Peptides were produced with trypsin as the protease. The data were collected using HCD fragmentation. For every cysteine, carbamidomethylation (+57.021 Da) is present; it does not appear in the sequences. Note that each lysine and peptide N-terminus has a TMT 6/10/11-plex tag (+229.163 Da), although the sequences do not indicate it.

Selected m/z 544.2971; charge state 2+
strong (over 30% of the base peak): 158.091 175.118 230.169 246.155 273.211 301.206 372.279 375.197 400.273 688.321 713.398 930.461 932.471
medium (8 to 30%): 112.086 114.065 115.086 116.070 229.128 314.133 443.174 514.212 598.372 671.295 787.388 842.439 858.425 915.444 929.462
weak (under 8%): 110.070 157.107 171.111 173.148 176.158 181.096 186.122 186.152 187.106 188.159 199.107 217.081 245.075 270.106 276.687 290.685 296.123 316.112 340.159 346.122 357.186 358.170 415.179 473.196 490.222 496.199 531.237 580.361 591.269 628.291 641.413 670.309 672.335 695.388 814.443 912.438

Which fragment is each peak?
175.12: y1 +R
246.16: y2 +A
375.20: y3 +E
490.22: y4 +D
591.27: y5 +T
688.32: y6 +P
787.39: y7 +V
301.21: b1 +A
400.27: b2 +V
598.37: b4 +PT
713.40: b5 +D
842.44: b6 +E
157.11: y1-18
158.09: y1-17
229.13: y2-17
357.19: y3-18
358.17: y3-17
473.20: y4-17
670.31: y6-18
671.30: y6-17
580.36: b4-18
695.39: b5-18
273.21: a1
372.28: a2
814.44: a6
171.11: internal PT-28
181.10: internal PT-18
199.11: internal PT
217.08: internal TD
245.08: internal DE
296.12: internal PTD-18
314.13: internal PTD
316.11: internal DEA
346.12: internal TDE
443.17: internal PTDE
514.21: internal PTDEA
112.09: immonium R-17
230.17: intact tag

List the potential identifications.
AVPTDEAR (99%)

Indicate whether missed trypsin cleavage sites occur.
Count: 0.

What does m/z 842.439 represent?
The ion observed at m/z 842.439 is b6. It represents the first 6 residues (AVPTDE), charge 1+.